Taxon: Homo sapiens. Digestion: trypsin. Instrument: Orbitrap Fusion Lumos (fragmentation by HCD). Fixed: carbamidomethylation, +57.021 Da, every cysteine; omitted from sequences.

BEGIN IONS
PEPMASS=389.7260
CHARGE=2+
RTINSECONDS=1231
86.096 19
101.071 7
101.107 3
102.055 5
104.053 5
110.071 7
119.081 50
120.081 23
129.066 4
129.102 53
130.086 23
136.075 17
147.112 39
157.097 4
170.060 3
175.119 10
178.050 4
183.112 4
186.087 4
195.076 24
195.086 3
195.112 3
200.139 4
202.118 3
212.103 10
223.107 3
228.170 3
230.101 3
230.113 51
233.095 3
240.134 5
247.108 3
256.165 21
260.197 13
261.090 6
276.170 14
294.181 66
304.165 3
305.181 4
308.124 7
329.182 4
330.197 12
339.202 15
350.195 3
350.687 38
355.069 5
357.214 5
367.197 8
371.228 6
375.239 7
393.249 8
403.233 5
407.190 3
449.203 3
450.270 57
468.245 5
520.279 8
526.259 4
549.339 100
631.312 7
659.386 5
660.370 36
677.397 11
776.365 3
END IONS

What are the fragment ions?
y1 +K (147.11), y2 +F (294.18), y3 +V (393.25), y4 +G (450.27), y5 +V (549.34), y6 +Q (677.40), y6++ (339.20), b2 +TQ (230.11), b3 +V (329.18), y1-H2O (129.10), y1-NH3 (130.09), y2-H2O (276.17), y3-H2O (375.24), y6-NH3 (660.37), b2-H2O (212.10), b5-NH3 (468.25), a2 (202.12), VG internal (157.10), VGV internal (256.17), GVF internal (304.17), VGVF internal (403.23), immonium Q (101.07), immonium K (101.11), immonium F (120.08)

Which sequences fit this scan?
TQVGVFK
Confidence: 99%

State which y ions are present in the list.
y1, y2, y3, y4, y5 and y6.